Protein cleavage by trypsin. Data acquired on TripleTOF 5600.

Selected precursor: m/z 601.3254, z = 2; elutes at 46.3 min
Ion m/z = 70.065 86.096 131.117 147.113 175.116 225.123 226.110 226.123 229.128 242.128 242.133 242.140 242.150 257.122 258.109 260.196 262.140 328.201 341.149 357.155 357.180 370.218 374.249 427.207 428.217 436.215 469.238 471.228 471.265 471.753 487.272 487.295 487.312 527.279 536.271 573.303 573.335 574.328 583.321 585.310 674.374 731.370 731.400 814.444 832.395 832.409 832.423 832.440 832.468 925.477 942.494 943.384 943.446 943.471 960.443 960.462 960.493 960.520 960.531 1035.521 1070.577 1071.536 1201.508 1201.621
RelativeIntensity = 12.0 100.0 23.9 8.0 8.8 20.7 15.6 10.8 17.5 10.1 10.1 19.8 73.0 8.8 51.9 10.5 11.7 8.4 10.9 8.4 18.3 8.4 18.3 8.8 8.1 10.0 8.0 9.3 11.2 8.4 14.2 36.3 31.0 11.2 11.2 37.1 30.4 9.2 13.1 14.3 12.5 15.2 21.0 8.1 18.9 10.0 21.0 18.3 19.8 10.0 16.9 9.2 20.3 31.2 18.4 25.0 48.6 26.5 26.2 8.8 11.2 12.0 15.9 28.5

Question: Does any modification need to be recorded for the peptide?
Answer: Nope.

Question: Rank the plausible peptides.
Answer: IQQTGTPTLDK [very high]

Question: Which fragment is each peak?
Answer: 147.11 y1, 262.14 y2, 573.34 y5, 674.37 y6, 731.40 y7, 832.44 y8, 960.49 y9, 242.15 b2, 370.22 b3, 471.27 b4, 814.44 y8-H2O, 942.49 y9-H2O, 943.47 y9-NH3, 471.75 y9-H2O++, 1070.58 y10-H2O, 1071.54 y10-NH3, 536.27 y10-NH3++, 225.12 b2-NH3, 357.18 int. TGTP, 70.07 Imm-P, 86.10 Imm-L/I

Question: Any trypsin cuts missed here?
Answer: None.